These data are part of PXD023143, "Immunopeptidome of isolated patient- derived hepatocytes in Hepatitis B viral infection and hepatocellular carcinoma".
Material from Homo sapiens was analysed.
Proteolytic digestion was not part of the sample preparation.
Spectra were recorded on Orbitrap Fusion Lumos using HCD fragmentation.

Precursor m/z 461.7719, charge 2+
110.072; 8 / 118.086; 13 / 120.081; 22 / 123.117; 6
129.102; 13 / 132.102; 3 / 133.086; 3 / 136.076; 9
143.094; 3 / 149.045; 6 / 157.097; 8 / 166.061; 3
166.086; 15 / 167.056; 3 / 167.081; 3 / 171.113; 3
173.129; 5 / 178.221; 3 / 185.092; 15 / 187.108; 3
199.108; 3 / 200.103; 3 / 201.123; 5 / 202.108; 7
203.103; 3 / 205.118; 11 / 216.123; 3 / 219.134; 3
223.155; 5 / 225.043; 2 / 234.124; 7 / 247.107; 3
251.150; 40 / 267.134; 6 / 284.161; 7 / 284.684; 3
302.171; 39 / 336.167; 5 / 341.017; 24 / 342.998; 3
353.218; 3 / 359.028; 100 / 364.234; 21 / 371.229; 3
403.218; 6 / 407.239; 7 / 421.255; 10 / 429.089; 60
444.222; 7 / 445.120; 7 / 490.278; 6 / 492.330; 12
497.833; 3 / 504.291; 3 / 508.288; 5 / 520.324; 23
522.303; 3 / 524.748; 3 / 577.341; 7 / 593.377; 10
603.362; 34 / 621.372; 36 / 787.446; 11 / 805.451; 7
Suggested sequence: LHLGVTPSV (0.99)
Modified residues: none
Elemental formula: C42H71N11O12
Theoretical neutral mass: 921.5284 Da
Intensity explained: 43%
Bond coverage: 7 of 8
Source protein: Tripeptidyl-peptidase 1 (TPP1, O14773)
Location: 196-204
Observed mass: 921.529 Da
Stretches of unproven order: L1-H2
Matched peaks:
118.09 y1
205.12 y2
302.17 y3
403.22 y4
251.15 b2
364.23 b3
421.26 b4
520.32 b5
621.37 b6
805.45 b8
187.11 y2-H2O
284.16 y3-H2O
603.36 b6-H2O
787.45 b8-H2O
223.16 a2
492.33 a5
593.38 a6
371.23 int. LGVT
407.24 int. HLGV
110.07 imm. H